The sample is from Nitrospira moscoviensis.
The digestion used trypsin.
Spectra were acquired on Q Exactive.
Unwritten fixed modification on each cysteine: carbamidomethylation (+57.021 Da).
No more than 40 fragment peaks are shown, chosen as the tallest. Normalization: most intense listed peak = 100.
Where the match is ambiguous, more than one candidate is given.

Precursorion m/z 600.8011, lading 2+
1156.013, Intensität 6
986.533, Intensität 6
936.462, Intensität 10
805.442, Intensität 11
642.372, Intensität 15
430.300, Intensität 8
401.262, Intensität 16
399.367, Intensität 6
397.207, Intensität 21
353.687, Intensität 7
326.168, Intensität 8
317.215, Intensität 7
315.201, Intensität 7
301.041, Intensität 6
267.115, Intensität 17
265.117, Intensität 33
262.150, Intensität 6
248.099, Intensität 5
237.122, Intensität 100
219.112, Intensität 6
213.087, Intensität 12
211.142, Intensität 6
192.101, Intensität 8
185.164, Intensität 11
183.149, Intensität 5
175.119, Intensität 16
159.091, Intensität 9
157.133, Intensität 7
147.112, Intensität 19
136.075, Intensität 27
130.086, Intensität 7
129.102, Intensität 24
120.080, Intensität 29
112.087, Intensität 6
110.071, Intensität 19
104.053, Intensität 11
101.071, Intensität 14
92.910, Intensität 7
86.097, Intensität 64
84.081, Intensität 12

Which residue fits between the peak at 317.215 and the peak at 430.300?
The gap is 113.085, which matches leucine or isoleucine (L/I), residue mass 113.084.

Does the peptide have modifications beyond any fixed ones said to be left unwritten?
No.

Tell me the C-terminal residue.
Lysine (K).

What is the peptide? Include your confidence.
TYMYPDLAVK
Assignment confidence: 99%

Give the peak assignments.
K-NH3 immonium	84.08
L/I immonium	86.10
M immonium	104.05
y1-H2O	129.10
y1-NH3	130.09
Y immonium	136.08
y1	147.11
int PD	213.09
a2	237.12
b2	265.12
y3	317.22
int PDL	326.17
int PDLA	397.21
y4	430.30
y6	642.37
y7	805.44

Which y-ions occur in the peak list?
y1, y3, y4, y6 and y7.

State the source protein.
ANTAR domain-containing protein (NITMOv2_1249, A0A0K2GAP7), residues 284 to 293.

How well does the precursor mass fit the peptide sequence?
With a calculated m/z of 600.8021, the error comes to -1.7 ppm.

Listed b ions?
b2.